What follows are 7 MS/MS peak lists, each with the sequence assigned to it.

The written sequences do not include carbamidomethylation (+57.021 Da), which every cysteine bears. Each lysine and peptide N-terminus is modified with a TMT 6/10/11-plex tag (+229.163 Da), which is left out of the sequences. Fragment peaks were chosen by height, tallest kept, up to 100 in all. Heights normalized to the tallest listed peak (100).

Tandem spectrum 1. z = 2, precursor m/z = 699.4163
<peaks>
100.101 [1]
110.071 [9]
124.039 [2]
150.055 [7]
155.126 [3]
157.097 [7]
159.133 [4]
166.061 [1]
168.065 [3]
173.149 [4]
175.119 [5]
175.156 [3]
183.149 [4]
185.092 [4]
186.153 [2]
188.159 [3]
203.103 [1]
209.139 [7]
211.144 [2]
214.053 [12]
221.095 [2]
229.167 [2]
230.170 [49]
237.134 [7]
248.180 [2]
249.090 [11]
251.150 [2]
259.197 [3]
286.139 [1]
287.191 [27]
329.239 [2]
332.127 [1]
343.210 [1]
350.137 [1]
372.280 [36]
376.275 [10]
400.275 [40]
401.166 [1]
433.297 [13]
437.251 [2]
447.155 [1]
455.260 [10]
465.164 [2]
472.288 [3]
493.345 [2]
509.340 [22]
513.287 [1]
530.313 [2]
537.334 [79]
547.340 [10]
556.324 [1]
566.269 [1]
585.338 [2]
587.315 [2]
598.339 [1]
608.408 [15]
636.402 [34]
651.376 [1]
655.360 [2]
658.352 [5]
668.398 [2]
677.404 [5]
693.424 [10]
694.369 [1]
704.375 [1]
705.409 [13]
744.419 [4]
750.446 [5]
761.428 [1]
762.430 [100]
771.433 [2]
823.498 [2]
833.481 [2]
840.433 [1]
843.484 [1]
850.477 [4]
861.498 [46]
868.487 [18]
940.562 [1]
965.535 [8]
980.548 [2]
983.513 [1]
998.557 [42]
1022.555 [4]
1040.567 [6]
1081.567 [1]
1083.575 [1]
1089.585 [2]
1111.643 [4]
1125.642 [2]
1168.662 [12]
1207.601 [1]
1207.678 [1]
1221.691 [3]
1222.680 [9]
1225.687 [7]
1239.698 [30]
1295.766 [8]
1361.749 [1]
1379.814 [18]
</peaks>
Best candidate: GIHVGGTNGK (confident, 99%)
Chemical formula: C55[13C]8H106N16[15N]2O17
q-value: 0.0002
Measured neutral mass: 1396.818 Da
Peak labels: y1 = 376.275, y2 = 433.297, y3 = 547.340, y5 = 705.409, y6 = 762.430, y7 = 861.498, y8 = 998.557, y9 = 1111.643, y9^2 = 556.324, b1 = 287.191, b2 = 400.275, b3 = 537.334, b4 = 636.402, b5 = 693.424, b6 = 750.446, b8 = 965.535, b9 = 1022.555, y3-NH3 = 530.313, y6-H2O = 744.419, y7-H2O = 843.484, y8-H2O = 980.548, b7-H2O = 833.481, a1 = 259.197, a2 = 372.280, a3 = 509.340, a4 = 608.408, int. VG = 157.097, int. HV-CO = 209.139, int. HV = 237.134, int. IH = 251.150, imm(H) = 110.071, whole tag = 230.170

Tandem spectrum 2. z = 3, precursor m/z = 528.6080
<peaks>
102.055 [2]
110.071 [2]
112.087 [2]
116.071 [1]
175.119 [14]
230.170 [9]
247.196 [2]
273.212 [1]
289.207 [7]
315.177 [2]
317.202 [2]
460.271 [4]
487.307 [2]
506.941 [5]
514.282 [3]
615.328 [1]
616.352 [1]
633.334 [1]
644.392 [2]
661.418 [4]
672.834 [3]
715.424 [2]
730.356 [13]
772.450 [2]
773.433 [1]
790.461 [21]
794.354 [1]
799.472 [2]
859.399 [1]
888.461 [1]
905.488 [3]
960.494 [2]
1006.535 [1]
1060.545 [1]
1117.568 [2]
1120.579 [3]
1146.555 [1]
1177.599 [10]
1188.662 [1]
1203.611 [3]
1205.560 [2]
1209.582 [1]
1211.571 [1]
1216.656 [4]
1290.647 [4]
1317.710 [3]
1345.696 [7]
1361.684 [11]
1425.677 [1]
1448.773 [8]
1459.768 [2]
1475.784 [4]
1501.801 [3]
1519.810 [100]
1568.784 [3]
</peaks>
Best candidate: SM(+15.99)NTDEKER (confident, 99%)
Chemical formula: C58[13C]8H112N16[15N]2O24S
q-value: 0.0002
Measured neutral mass: 1582.802 Da
Peak labels: y1 = 175.119, y3 = 661.418, y4 = 790.461, y5 = 905.488, y6 = 1006.535, y7 = 1120.579, b1 = 317.202, b5 = 794.354, y3-NH3 = 644.392, y4-H2O = 772.450, y4-NH3 = 773.433, y5-NH3 = 888.461, y8-CH4SO = 1203.611, b3-CH4SO = 514.282, b4-CH4SO = 615.328, b5-CH4SO = 730.356, b6-CH4SO = 859.399, b7-CH4SO = 1216.656, b8-CH4SO = 1345.696, a1 = 289.207, int. EKE = 616.352, imm(E) = 102.055, imm(R-NH3) = 112.087, whole tag = 230.170

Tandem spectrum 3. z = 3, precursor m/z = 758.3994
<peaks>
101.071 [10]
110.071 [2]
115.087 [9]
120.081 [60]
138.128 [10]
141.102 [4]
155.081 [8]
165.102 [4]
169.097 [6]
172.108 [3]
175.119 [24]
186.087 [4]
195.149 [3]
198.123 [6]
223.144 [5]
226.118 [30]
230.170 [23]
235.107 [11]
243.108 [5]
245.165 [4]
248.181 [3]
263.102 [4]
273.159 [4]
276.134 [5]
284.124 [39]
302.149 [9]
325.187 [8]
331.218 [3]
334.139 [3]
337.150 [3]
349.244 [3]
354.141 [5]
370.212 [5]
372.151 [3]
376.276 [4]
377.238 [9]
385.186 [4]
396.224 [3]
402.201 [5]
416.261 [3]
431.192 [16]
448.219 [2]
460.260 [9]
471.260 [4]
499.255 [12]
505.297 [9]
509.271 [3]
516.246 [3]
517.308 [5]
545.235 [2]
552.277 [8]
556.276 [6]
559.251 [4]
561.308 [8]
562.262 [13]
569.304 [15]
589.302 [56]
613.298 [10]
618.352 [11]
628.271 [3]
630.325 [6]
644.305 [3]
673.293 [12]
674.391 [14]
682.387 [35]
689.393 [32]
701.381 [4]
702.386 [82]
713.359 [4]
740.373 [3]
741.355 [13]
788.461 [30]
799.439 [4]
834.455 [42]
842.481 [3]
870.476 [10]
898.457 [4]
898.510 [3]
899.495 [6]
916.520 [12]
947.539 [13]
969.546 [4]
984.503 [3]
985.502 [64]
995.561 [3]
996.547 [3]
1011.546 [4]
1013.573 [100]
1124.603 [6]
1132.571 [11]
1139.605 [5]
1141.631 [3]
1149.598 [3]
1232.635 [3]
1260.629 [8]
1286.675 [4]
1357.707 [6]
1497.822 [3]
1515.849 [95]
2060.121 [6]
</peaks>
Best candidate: TEELPADFQPQVATTQLR (fairly confident, 90%)
Chemical formula: C97[13C]4H162N25[15N]O33
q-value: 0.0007
Measured neutral mass: 2272.176 Da
Peak labels: y1 = 175.119, y3 = 416.261, y4 = 517.308, y5 = 618.352, y6 = 689.393, y7 = 788.461, y8 = 916.520, y9 = 1013.573, y10 = 1141.631, b1 = 331.218, b2 = 460.260, b3 = 589.302, b4 = 702.386, b5 = 799.439, b6 = 870.476, b7 = 985.502, b8 = 1132.571, b9 = 1260.629, y8-H2O = 898.510, y8-NH3 = 899.495, y9-H2O = 995.561, y9-NH3 = 996.547, y10-NH3 = 1124.603, a3 = 561.308, a4 = 674.391, a6 = 842.481, a9 = 1232.635, int. PA-CO = 141.102, int. PA = 169.097, int. QP-CO = 198.123, int. QP = 226.118, int. DF-CO = 235.107, int. DF = 263.102, int. FQ = 276.134, int. PAD = 284.124, int. PQV = 325.187, int. ADF = 334.139, int. PQVA = 396.224, int. ATTQ = 402.201, int. PADF = 431.192, int. PADFQ = 559.251, imm(Q) = 101.071, imm(F) = 120.081, whole tag = 230.170

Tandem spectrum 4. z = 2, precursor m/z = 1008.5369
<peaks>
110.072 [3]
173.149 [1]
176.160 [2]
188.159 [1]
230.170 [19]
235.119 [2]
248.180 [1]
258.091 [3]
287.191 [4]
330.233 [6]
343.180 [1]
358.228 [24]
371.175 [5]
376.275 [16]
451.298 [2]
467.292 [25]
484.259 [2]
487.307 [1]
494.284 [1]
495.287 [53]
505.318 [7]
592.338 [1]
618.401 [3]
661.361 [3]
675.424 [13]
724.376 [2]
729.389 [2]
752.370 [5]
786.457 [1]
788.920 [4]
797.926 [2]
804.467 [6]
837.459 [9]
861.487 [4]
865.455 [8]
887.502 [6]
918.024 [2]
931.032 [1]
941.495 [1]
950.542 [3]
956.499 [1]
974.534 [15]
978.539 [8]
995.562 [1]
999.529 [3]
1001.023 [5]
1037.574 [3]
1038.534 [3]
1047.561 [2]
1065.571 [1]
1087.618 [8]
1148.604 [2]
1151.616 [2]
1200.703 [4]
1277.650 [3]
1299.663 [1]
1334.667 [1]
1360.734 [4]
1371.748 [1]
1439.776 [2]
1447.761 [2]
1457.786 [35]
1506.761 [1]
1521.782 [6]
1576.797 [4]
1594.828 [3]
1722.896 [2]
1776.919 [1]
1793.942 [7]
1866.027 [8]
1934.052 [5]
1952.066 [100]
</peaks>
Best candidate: GAHPCIISM(+15.99)EGLEK (confident, 99%)
Chemical formula: C81[13C]8H148N20[15N]2O26S2
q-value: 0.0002
Measured neutral mass: 2015.059 Da
Peak labels: y1 = 376.275, y2 = 505.318, y3 = 618.401, y4 = 675.424, y5 = 804.467, y7 = 1038.534, y8 = 1151.616, y11 = 1521.782, b1 = 287.191, b2 = 358.228, b3 = 495.287, b4 = 592.338, b5 = 752.370, b6 = 865.455, b7 = 978.539, b8 = 1065.571, y2-H2O = 487.307, y5-H2O = 786.457, y6-CH4SO = 887.502, y7-CH4SO = 974.534, y8-CH4SO = 1087.618, y9-CH4SO = 1200.703, y10-CH4SO = 1360.734, y11-CH4SO = 1457.786, b8-H2O = 1047.561, b9-CH4SO = 1148.604, b10-CH4SO = 1277.650, b11-CH4SO = 1334.667, b12-CH4SO = 1447.761, b13-CH4SO = 1576.797, a2 = 330.233, a3 = 467.292, a5 = 724.376, a6 = 837.459, a7 = 950.542, a8 = 1037.574, precursor-H2O^2 = 999.529, int. HP = 235.119, int. PC = 258.091, int. PCI = 371.175, int. PCII = 484.259, imm(H) = 110.072, whole tag = 230.170

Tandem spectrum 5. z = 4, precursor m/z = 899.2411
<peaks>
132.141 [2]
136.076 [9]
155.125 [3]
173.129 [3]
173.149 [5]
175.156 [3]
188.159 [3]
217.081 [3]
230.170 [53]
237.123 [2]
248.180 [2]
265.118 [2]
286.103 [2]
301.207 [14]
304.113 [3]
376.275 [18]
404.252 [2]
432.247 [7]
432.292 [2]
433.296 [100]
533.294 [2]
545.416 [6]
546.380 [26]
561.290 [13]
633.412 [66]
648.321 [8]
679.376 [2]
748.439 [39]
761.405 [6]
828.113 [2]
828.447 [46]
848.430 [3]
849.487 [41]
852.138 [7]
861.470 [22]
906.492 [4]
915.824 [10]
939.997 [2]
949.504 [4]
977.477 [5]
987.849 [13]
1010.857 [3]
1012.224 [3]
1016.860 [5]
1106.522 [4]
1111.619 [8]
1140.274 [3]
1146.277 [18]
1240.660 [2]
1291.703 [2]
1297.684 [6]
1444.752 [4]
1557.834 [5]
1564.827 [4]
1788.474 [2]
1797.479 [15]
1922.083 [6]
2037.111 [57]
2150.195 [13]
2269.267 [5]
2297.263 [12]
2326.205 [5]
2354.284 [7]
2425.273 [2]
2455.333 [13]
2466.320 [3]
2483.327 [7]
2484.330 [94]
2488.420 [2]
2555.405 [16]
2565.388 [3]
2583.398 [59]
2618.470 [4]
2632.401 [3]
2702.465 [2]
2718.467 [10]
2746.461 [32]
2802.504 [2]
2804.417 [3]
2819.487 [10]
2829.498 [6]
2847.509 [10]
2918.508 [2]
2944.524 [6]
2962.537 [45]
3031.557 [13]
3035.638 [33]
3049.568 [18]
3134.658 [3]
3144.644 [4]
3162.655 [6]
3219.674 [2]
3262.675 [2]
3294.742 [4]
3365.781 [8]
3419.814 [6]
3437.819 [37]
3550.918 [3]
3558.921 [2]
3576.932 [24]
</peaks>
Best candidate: AMESLSEETKKDIFGEVYTDSIGK (confident, 99%)
Chemical formula: C148[13C]16H265N31[15N]4O51S
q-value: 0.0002
Measured neutral mass: 3592.935 Da
Peak labels: y1 = 376.275, y2 = 433.296, y3 = 546.380, y4 = 633.412, y5 = 748.439, y6 = 849.487, y8 = 1111.619, y9 = 1240.660, y10 = 1297.684, y11 = 1444.752, y12 = 1557.834, y16 = 2488.420, b1 = 301.207, b2 = 432.247, b3 = 561.290, b4 = 648.321, b5 = 761.405, b6 = 848.430, b7 = 977.477, b8 = 1106.522, b10 = 1564.827, b11 = 1922.083, b12 = 2037.111, b13 = 2150.195, b14 = 2297.263, b15 = 2354.284, b16 = 2483.327, b16^3 = 828.447, b17^2 = 1291.703, b17^3 = 861.470, b18^3 = 915.824, b19^3 = 949.504, b20^3 = 987.849, b21^3 = 1016.860, b16-NH3 = 2466.320, b17-NH3 = 2565.388, b19-NH3 = 2829.498, b20-NH3 = 2944.524, b21-NH3 = 3031.557, b22-NH3 = 3144.644, a2 = 404.252, a3 = 533.294, a14 = 2269.267, a16 = 2455.333, precursor^2 = 1797.479, int. ES = 217.081, int. YT-CO = 237.123, int. YT = 265.118, int. TDS-H2O = 286.103, int. TDS = 304.113, imm(Y) = 136.076, whole tag = 230.170

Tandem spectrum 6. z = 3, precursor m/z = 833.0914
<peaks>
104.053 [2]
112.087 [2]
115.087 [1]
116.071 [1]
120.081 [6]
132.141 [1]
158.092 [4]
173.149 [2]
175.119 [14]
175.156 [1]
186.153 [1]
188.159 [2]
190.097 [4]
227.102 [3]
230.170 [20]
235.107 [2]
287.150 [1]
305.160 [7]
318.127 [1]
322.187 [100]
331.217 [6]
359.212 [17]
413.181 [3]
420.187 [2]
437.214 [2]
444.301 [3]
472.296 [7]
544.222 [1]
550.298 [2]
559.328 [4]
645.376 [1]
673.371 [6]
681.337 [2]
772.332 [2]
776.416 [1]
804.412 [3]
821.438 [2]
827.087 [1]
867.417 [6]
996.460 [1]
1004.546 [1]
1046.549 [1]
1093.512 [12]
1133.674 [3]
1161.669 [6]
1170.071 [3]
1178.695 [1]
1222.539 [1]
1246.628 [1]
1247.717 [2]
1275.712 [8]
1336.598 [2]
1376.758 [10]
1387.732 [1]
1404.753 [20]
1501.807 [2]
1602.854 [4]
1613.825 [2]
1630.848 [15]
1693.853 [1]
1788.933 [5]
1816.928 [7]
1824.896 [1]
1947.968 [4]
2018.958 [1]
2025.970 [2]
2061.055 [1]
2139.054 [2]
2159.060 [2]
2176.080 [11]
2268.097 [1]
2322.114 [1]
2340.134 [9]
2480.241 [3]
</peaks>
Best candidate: EISNMKNEPEWMLDFR (confident, 99%)
Chemical formula: C105[13C]8H175N25[15N]2O32S2
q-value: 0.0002
Measured neutral mass: 2496.252 Da
Peak labels: y1 = 175.119, y2 = 322.187, y3 = 437.214, y4 = 550.298, y5 = 681.337, y6 = 867.417, y7 = 996.460, y8 = 1093.512, y10 = 1336.598, y11 = 1693.853, y12 = 1824.896, y14 = 2025.970, y15 = 2139.054, b1 = 359.212, b2 = 472.296, b3 = 559.328, b4 = 673.371, b5 = 804.412, b6 = 1161.669, b7 = 1275.712, b8 = 1404.753, b9 = 1501.807, b10 = 1630.848, b11 = 1816.928, b12 = 1947.968, b13 = 2061.055, b14 = 2176.080, y1-NH3 = 158.092, y2-NH3 = 305.160, y3-NH3 = 420.187, b8-NH3 = 1387.732, b10-NH3 = 1613.825, b14-NH3 = 2159.060, a1 = 331.217, a2 = 444.301, a4 = 645.376, a5 = 776.416, a6 = 1133.674, a7 = 1247.717, a8 = 1376.758, a10 = 1602.854, a11 = 1788.933, precursor-H2O^3 = 827.087, int. EP = 227.102, int. WM = 318.127, int. PEW = 413.181, int. PEWM = 544.222, int. PEWMLD = 772.332, imm(M) = 104.053, imm(R-NH3) = 112.087, imm(F) = 120.081, whole tag = 230.170

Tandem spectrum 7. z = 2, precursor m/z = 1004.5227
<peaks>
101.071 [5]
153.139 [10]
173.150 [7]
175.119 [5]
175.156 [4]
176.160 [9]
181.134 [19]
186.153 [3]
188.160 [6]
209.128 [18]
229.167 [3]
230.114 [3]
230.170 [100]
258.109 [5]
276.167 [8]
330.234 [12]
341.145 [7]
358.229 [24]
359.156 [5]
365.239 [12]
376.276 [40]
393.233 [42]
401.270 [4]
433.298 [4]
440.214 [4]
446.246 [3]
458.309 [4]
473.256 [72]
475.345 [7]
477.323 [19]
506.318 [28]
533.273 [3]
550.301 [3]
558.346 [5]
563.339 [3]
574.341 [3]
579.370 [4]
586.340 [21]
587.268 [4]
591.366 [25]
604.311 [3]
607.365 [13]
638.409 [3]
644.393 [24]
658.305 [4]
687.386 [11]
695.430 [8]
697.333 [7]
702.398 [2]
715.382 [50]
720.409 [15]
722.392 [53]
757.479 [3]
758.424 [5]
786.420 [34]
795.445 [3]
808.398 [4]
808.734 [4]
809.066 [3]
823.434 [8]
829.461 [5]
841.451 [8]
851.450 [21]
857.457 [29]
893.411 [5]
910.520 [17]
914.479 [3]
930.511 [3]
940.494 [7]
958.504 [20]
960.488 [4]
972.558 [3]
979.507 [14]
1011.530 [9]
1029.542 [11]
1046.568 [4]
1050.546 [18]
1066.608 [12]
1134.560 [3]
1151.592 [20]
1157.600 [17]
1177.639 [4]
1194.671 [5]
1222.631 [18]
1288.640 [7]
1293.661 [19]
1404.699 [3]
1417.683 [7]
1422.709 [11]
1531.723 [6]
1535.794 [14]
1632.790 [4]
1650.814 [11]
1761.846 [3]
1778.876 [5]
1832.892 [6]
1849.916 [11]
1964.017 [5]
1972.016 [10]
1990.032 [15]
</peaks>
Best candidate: QDLEAATAQMENTK (confident, 99%)
Chemical formula: C78[13C]8H144N20[15N]2O30S
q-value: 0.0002
Measured neutral mass: 2007.031 Da
Peak labels: y1 = 376.276, y2 = 477.323, y3 = 591.366, y4 = 720.409, y5 = 851.450, y6 = 979.507, y7 = 1050.546, y8 = 1151.592, y9 = 1222.631, y10 = 1293.661, y11 = 1422.709, y12 = 1535.794, y13 = 1650.814, b1 = 358.229, b2 = 473.256, b3 = 586.340, b4 = 715.382, b5 = 786.420, b6 = 857.457, b7 = 958.504, b8 = 1029.542, b9 = 1157.600, b10 = 1288.640, b11 = 1417.683, b12 = 1531.723, y3-NH3 = 574.341, y4-H2O = 702.398, y8-NH3 = 1134.560, y11-H2O = 1404.699, b7-H2O = 940.494, b8-H2O = 1011.530, a1 = 330.234, a3 = 558.346, a4 = 687.386, a5 = 758.424, a6 = 829.461, a7 = 930.511, imm(Q) = 101.071, whole tag = 230.170

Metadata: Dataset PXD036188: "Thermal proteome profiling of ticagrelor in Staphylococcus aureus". The biological source of the sample is Staphylococcus aureus. Two-dimensional thermal proteome profiling (temperature and ticagrelor concentration) was used to find proteins whose stability or abundance changes when Staphylococcus aureus lysate or live cells are exposed to the antiplatelet drug ticagrelor. This was part of a study of drug combinations in Gram-positive bacteria, where ticagrelor synergised with cationic antibiotics. Proteolysis was carried out with trypsin. Measurements were performed with Q Exactive as the instrument.